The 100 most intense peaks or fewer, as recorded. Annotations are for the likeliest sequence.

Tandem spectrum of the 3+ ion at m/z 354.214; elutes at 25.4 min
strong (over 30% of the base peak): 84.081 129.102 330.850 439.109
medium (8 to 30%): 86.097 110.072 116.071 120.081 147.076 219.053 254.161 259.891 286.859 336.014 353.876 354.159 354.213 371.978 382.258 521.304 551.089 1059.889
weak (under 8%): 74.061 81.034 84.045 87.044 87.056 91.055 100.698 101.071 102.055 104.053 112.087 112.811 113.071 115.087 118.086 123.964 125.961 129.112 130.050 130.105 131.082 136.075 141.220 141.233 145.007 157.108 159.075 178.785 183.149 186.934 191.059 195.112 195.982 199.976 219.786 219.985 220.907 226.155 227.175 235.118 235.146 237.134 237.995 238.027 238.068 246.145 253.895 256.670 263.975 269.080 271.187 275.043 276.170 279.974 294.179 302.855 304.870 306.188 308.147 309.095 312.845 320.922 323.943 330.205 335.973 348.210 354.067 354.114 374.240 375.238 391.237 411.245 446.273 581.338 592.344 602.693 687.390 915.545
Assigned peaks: [(147.08, "y1 +Q"), (246.15, "y2 +V"), (374.24, "y3 +K"), (521.30, "y4 +F"), (592.34, "y5 +A"), (254.16, "b2 +RP"), (382.26, "b3 +K"), (235.15, "b4++ +S"), (687.39, "b6 +AF"), (130.05, "y1-NH3"), (237.13, "b2-NH3"), (129.11, "a1"), (348.21, "precursor-H2O+++"), (354.21, "precursor+++"), (84.05, "imm. Q-NH3"), (84.08, "imm. K-NH3"), (101.07, "imm. Q"), (112.09, "imm. R-NH3"), (120.08, "imm. F")]
ID: RPKSAFKVQ (0.90)
Theoretical neutral mass: 1059.6189 Da; Bonds covered: 7 of 8; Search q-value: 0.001; Source protein: Melanoma-associated antigen D1 (MAGED1, Q9Y5V3); Protein's organism: Homo sapiens; Neutral mass: 1059.620 Da

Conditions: Organism: Homo sapiens. Protease digestion: not performed. MS instrument: orbitrap.